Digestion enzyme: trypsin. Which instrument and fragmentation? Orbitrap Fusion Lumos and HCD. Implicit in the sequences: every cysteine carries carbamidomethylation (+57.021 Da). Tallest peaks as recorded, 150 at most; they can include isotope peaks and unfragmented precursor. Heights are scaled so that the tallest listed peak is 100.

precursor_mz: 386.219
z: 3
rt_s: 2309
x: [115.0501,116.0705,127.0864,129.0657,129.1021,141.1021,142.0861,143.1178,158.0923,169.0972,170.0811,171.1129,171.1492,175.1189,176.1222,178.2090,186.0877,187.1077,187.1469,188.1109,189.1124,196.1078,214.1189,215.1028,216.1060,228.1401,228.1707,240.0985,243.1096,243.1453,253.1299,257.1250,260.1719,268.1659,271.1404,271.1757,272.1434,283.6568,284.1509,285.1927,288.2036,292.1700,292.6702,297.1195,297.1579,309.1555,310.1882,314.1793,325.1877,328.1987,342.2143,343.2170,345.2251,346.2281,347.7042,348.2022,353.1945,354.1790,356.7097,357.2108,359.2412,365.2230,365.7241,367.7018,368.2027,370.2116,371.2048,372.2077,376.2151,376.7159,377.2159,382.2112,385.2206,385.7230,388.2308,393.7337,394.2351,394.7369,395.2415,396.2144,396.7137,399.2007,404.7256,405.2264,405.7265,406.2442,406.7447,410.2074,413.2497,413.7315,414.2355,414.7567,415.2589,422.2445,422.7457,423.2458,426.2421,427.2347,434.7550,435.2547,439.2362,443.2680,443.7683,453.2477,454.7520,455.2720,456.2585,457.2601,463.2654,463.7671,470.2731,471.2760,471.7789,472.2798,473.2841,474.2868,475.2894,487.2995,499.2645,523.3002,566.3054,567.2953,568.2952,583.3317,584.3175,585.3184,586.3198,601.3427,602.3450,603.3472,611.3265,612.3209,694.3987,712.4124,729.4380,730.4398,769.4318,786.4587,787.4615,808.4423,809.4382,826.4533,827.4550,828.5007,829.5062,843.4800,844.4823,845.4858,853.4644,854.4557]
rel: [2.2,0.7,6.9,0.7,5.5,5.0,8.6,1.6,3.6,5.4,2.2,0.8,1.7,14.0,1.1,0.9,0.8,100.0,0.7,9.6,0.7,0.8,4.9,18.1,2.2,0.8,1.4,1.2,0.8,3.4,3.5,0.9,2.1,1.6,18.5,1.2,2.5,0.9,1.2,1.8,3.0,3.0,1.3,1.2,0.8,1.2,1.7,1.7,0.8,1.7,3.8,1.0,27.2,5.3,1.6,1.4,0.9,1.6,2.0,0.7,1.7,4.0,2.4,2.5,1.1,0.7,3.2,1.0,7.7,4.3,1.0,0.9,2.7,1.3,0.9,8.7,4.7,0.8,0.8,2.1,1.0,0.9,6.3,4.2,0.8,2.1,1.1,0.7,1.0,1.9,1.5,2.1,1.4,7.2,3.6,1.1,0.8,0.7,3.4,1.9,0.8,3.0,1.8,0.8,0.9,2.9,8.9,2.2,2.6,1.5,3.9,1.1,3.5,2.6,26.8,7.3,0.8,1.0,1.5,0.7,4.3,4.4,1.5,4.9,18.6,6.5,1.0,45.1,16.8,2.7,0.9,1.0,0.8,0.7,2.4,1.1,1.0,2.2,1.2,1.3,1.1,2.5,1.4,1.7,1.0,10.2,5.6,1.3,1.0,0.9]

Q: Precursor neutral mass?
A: With 1.00728 as the proton mass, (m/z − 1.00728) × 3 = 1155.635 Da.

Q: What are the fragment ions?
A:
| m/z | ion |
|---|---|
| 187.1077 | a2 |
| 601.3427 | y5 |
| 345.2251 | y3 |
| 473.2841 | y4 |
| 584.3175 | y5-NH3 |
| 215.1028 | b2 |
| 602.3450 | y5 isotope |
| 175.1189 | y1 |
| 843.4800 | y6 |
| 188.1109 | a2 isotope |
| 456.2585 | y4-NH3 |
| 474.2868 | y4 isotope |
| 422.2445 | y6++ |
| 585.3184 | y5-NH3 isotope |
| 844.4823 | y6 isotope |
| 346.2281 | y3 isotope |
| 470.2731 | internal-VK(+114.04)Q |
| 342.2143 | internal-VK(+114.04) |
| 422.7457 | y6++ isotope |
| 158.0923 | y1-NH3 |
| 471.7789 | y7++ |
| 371.2048 | internal-K(+114.04)Q |
| 288.2036 | y2 |
| 455.2720 | y4-H2O |
| 603.3472 | y5 2nd isotope |
| 463.2654 | y7-NH3++ |
| 472.2798 | y7++ isotope |
| 826.4533 | y6-NH3 |
| 216.1060 | b2 isotope |
| 457.2601 | y4-NH3 isotope |
| 413.7315 | y6-NH3++ |
| 328.1987 | y3-NH3 |
| 143.1178 | internal-GL-CO |
| 463.7671 | y7-NH3++ isotope |
| 499.2645 | internal-K(+114.04)QQ |
| 414.2355 | y6-NH3++ isotope |
| 827.4550 | y6-NH3 isotope |
| 845.4858 | y6 2nd isotope |
| 271.1757 | y2-NH3 |
| 423.2458 | y6++ 2nd isotope |
| 176.1222 | y1 isotope |
| 471.2760 | internal-VK(+114.04)Q isotope |
| 586.3198 | y5-NH3 2nd isotope |
| 372.2077 | internal-K(+114.04)Q isotope |
| 343.2170 | internal-VK(+114.04) isotope |
| 257.1250 | internal-QQ |
| 475.2894 | y4 2nd isotope |
| 186.0877 | internal-QG |
| 171.1129 | internal-GL |
| 189.1124 | a2 2nd isotope |

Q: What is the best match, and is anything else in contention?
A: DVVK(+114.04)QQGLR
Match probability: 99%